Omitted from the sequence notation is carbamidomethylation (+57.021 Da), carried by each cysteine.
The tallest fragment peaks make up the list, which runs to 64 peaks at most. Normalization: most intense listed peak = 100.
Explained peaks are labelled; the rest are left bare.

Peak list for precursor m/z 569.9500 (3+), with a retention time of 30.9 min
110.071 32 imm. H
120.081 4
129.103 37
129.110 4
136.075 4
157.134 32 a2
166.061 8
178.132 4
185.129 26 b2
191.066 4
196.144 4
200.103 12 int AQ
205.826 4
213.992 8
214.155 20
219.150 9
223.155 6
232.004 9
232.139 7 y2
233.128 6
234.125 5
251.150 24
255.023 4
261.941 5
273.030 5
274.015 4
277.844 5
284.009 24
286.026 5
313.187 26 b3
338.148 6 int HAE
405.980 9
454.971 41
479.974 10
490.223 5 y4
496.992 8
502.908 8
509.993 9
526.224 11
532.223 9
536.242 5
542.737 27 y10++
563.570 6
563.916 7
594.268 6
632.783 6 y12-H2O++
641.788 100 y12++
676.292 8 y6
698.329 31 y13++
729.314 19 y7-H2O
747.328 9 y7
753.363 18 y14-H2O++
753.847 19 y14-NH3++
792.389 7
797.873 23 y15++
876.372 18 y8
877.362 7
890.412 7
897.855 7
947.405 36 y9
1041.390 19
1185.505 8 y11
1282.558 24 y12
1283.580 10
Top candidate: IAQIPTHAEAGEQ[+0.9840]EGR - confident, 99%
Calculated mass: 1706.8224 Da | Explained intensity: 55% | Bonds covered: 12 of 15 | Protein: Zinc finger protein with KRAB and SCAN domains 4 (ZKSCAN4, Q969J2) | Position in protein: 291-306 | Species: Homo sapiens | Stretches of unproven order: G11-E12, Q13-E14, G15-R16

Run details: In terms of species, the sample is from Homo sapiens. Note that fragmentation was by HCD.